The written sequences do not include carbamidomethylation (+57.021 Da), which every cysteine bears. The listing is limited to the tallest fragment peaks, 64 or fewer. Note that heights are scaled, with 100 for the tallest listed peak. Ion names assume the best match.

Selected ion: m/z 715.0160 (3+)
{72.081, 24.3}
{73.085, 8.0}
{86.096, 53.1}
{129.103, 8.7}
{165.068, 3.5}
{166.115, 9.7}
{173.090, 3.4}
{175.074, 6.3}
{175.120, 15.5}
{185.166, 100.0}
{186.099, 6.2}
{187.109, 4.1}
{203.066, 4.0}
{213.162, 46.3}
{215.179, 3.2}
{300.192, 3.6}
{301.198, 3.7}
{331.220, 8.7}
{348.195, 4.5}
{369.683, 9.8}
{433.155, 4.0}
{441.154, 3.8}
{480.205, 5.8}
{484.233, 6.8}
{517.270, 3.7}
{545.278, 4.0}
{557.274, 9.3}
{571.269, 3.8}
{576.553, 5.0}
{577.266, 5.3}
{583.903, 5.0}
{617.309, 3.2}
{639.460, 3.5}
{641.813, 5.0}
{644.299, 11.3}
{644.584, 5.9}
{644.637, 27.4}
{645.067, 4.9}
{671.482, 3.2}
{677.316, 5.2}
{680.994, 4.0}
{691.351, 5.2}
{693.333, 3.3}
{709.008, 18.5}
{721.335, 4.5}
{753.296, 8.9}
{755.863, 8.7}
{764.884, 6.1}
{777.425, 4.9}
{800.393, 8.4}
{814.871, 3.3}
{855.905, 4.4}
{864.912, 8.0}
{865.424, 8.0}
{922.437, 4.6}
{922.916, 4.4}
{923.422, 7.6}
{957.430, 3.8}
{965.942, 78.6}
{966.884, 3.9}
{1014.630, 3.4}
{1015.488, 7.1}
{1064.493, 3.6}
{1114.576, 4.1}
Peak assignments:
  175.120 y1 +R
  331.220 y2 +R
  166.115 y2^2
  369.683 y5^2 +EYD
  557.274 y8^2 +FVE
  764.884 y12^2
  800.393 y13^2 +A
  864.912 y14^2 +E
  922.437 y15^2 +D
  965.942 y16^2 +S
  644.299 y16^3
  1015.488 y17^2 +V
  213.162 b2 +LV
  300.192 b3 +S
  721.335 y5-17
  691.351 y11-18^2
  755.863 y12-18^2
  855.905 y14-18^2
  957.430 y16-17^2
  185.166 a2
  709.008 prec-18^3
  175.074 internal SD-28
  187.109 internal VS
  203.066 internal SD
  72.081 imm V
  86.096 imm L/I
Best candidate: LVSDEAEASKFVEEYDRR 0.99
Theoretical neutral mass: 2142.0229 Da | Matched intensity: 69% | Source protein: Angiotensin-converting enzyme (ACE, F6ZSR4) | Neutral mass: 2142.026 Da

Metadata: The analysed material came from Equus caballus. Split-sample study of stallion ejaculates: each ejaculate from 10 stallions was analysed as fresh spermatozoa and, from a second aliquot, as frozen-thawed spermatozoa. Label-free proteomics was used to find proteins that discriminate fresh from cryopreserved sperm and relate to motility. The sample was digested using trypsin. The fragments were produced by CID.